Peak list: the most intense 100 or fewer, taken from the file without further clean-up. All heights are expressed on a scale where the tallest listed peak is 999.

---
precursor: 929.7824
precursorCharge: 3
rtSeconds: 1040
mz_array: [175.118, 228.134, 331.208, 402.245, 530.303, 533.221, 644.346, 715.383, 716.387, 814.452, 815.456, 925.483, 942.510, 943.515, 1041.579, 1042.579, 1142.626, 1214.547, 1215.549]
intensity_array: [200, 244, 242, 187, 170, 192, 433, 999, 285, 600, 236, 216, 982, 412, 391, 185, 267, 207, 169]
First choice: EAVHTM(+15.99)NTSQVSSEQTVQVANQAGVR (confidence 90%)
PTMs: oxidation on M6
Elemental formula: C112H187N37O44S
Calculated mass: 2786.3253 Da
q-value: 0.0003
Order not fixed by the main ion series: E1-V11, S12-Q15, G24-V25
Fragment ions: y1 at 175.118; int(QV) at 228.134; y3 at 331.208; y4 at 402.245; y5 at 530.303; y6 at 644.346; y7 at 715.383; y7 13C at 716.387; y8 at 814.452; y8 13C at 815.456; y9-NH3 at 925.483; y9 at 942.510; y9 13C at 943.515; y10 at 1041.579; y10 13C at 1042.579; y11 at 1142.626; b11 at 1214.547; b11 13C at 1215.549

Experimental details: The sample: material: biological traces on historical clothing; extract: SDS-PAGE single band, trypsin digest. Digest: trypsin. Source instrument: Orbitrap Astral.